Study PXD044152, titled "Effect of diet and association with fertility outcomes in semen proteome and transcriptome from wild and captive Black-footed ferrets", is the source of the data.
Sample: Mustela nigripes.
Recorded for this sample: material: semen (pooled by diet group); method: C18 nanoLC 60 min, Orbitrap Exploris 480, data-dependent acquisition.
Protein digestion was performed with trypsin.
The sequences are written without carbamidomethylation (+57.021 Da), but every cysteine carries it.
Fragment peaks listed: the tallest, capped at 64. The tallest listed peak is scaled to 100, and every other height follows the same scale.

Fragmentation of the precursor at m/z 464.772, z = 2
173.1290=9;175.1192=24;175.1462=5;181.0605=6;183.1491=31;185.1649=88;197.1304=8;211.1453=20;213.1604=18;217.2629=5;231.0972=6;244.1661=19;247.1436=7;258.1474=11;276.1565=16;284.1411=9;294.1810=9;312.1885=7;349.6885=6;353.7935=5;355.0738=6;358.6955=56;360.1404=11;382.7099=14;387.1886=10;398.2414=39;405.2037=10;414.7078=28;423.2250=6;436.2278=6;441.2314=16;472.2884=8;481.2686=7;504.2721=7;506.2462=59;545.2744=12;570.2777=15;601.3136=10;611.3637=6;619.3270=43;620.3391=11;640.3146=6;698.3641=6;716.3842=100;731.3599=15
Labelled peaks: 276.1565 -> y2 +EK, 506.2462 -> y4 +TE, 619.3270 -> y5 +L, 716.3842 -> y6 +P, 358.6955 -> y6++, 213.1604 -> b2 +VL, 258.1474 -> y2-H2O, 387.1886 -> y3-H2O, 349.6885 -> y6-H2O++, 185.1649 -> a2, 183.1491 -> int. LP-CO, 211.1453 -> int. LP, 231.0972 -> int. TE, 360.1404 -> int. TEE, 570.2777 -> int. PLTEE
Call: VLPLTEEK, probability 99%
Theoretical neutral mass: 927.5277 Da | Source protein: Membrane-spanning 4-domains subfamily A member 14 (MS4A14, A0A8U0N6J8) | Position in protein: 294-301